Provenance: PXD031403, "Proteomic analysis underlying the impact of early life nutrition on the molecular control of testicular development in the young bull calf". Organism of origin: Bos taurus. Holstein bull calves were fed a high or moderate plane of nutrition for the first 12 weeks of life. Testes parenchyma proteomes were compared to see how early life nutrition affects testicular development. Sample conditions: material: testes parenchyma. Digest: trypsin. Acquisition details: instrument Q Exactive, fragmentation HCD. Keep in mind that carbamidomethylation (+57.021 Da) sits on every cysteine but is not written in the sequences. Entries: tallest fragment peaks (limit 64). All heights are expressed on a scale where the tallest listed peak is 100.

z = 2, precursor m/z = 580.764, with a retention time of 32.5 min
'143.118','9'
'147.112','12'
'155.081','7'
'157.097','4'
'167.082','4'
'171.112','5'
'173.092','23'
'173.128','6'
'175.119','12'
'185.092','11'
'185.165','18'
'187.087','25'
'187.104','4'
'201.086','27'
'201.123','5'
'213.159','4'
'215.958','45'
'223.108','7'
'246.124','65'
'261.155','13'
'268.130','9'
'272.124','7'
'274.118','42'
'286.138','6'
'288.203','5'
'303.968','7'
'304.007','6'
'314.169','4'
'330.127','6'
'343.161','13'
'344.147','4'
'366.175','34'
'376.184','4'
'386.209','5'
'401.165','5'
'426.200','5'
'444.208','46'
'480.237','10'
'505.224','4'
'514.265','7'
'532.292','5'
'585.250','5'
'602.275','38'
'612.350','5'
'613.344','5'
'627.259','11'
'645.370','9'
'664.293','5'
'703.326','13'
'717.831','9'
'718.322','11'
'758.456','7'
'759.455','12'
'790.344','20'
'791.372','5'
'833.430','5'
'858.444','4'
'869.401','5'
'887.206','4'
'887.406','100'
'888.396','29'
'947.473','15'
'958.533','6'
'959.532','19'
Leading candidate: SWPSTPEDNK
Estimated probability: 99%
Modified residues: none | Chemical formula: C50H73N13O19 | Theoretical neutral mass: 1159.5146 Da | Bonds covered: 7 of 9 | Organism: Bos taurus | Measured neutral mass: 1159.513 Da | Order not fixed by the main ion series: S1-W2, P3-S4
Fragment ions:
m/z 147.112: y1
m/z 261.155: y2
m/z 376.184: y3
m/z 505.224: y4
m/z 602.275: y5
m/z 703.326: y6
m/z 887.406: y8
m/z 444.208: y8²⁺
m/z 274.118: b2
m/z 585.250: y5-NH3
m/z 343.161: y6-H2O²⁺
m/z 869.401: y8-H2O
m/z 246.124: a2
m/z 157.097: PS-CO internal
m/z 167.082: PS-H2O internal
m/z 185.092: PS internal
m/z 268.130: PST-H2O internal
m/z 286.138: PST internal
m/z 627.259: PSTPED internal